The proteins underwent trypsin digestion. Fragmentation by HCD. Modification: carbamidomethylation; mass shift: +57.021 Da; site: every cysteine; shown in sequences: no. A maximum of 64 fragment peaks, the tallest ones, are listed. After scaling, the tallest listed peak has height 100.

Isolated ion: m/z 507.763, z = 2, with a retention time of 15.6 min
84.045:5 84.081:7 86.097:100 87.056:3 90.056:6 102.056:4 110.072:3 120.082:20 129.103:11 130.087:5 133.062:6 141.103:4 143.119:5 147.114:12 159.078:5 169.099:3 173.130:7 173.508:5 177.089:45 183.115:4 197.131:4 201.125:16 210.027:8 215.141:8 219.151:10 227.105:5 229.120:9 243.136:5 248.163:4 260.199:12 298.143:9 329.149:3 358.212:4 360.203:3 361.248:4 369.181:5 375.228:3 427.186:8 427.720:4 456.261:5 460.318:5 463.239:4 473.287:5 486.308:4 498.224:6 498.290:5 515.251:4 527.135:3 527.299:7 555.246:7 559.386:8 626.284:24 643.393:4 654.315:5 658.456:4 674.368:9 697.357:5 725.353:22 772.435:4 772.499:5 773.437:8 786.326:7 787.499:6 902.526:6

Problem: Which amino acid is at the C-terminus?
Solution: Residue: alanine (A).

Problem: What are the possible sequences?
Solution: APEAEQVLSA [secure, 99%]

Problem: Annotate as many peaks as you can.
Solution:
84.05: imm. E-18
86.10: imm. L/I
90.06: y1
102.06: imm. E
141.10: a2
159.08: y2-18
169.10: b2
173.13: int LS-28
177.09: y2
183.12: int LS-18
201.13: int LS
227.11: int PE
298.14: b3
329.15: int AEQ
369.18: b4
427.19: int PEAE
498.22: b5
555.25: int PEAEQ
626.28: b6
654.32: int PEAEQV
697.36: a7
725.35: b7

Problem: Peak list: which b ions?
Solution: b2, b3, b4, b5, b6 and b7.

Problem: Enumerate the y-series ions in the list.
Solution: y1 and y2.

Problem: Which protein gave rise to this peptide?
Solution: Large ribosomal subunit protein eL13A (RPL13A, Q12690), residues 132 to 141; it is shared, with other genes numbering 1.

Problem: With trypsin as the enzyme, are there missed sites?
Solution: None were missed.